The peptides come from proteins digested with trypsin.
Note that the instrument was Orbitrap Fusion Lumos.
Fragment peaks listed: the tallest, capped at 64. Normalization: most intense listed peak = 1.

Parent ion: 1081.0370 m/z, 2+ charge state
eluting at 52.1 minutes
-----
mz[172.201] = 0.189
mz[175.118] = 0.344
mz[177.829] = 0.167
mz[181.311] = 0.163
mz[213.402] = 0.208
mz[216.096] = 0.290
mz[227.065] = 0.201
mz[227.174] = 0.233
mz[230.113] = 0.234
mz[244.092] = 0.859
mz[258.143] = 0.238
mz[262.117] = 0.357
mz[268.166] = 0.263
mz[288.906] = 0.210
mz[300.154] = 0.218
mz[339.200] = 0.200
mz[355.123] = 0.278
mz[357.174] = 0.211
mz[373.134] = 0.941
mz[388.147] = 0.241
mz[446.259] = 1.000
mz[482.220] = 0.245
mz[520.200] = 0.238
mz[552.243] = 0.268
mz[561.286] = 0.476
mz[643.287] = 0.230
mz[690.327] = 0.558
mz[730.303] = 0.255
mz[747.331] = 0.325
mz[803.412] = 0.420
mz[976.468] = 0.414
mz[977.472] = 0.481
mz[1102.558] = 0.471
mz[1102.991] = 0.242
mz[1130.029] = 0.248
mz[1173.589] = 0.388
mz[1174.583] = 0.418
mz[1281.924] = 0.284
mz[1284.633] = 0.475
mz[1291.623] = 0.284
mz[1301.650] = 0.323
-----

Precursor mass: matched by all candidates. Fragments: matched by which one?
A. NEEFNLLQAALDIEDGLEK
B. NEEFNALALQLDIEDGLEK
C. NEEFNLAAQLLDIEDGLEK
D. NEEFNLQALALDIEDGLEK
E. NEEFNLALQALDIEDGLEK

A

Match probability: 90%
Peak labels: 216.096 [a2], 227.065 [b2-17], 227.174 [internal LL], 244.092 [b2], 258.143 [y2-18], 262.117 [internal FN], 300.154 [internal ALD], 355.123 [b3-18], 373.134 [b3], 446.259 [y4], 520.200 [b4], 561.286 [y5], 690.327 [y6], 730.303 [b6-17], 747.331 [b6], 803.412 [y7], 1102.558 [y10], 1173.589 [y11], 1174.583 [y11 M+1], 1284.633 [y12-17], 1301.650 [y12]